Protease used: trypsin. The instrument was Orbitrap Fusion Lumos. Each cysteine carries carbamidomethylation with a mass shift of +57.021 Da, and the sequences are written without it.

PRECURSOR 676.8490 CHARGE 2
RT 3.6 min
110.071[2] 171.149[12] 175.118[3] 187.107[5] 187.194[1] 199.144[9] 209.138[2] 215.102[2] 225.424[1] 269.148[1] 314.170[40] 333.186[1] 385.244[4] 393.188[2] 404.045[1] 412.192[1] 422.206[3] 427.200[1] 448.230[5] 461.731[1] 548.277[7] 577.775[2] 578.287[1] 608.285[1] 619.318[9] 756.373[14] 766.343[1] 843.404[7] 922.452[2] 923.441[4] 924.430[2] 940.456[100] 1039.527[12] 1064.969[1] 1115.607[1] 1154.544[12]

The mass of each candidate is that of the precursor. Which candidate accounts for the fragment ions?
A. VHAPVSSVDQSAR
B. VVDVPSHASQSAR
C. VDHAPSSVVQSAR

Candidate B.

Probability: 99%
Peak identities: 940.456: y9+ | 314.170: b3+ | 756.373: y7+ | 171.149: a2+ | 1154.544: y11+ | 1039.527: y10+ | 199.144: b2+ | 619.318: y6+ | 843.404: y8+ | 548.277: y5+ | 187.107: VD-CO internal | 175.118: y1+ | 422.206: y8++ | 110.071: Imm-H | 922.452: y9-H2O+ | 215.102: VD internal | 577.775: y11++ | 393.188: PSHA internal | 333.186: y3+ | 461.731: y9-H2O++